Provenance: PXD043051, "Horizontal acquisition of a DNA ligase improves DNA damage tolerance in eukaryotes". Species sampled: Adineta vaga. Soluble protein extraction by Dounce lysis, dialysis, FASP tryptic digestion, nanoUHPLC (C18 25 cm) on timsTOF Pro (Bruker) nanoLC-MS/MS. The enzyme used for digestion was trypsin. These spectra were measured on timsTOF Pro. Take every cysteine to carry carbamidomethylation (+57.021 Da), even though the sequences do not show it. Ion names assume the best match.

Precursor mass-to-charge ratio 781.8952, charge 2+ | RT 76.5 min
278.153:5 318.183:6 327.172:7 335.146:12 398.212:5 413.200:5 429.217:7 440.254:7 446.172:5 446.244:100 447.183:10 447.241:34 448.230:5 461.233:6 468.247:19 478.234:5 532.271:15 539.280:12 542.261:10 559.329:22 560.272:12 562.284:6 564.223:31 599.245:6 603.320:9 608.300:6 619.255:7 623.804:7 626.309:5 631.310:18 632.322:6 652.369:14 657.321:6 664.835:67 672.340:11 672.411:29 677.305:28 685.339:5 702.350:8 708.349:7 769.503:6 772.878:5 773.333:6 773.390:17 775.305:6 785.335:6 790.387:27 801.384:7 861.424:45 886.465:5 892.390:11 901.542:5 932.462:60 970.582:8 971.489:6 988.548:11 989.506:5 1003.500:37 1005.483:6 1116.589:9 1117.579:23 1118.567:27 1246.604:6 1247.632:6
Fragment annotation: 335.146 is y2 | 564.223 is y4 | 677.305 is y5 | 790.387 is y6 | 861.424 is y7 | 932.462 is y8 | 1003.500 is y9 | 1116.589 is y10 | 664.835 is y12^2 | 708.349 is y13^2 | 447.183 is b4 | 560.272 is b5 | 631.310 is b6 | 702.350 is b7 | 773.390 is b8 | 886.465 is b9 | 542.261 is b5-18 | 772.878 is precursor-18^2 | 413.200 is internal SPDL | 468.247 is internal PDLAA | 539.280 is internal PDLAAA
Proposed sequence: FSPDLAAALLNDCR, strong, 90%
Modified residues: only the fixed ones
Elemental formula: C67H107N19O22S
Error: +12.8 ppm
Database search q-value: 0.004
Measured neutral mass: 1561.776 Da
Probable co-eluting peptide: FGLEGCEVLIPAMK [z=2] - 278.153 is y2 | 318.183 is b3 | 446.244 is y4 | 559.329 is y5 | 672.411 is y6 | 892.390 is b8 | 1117.579 is y10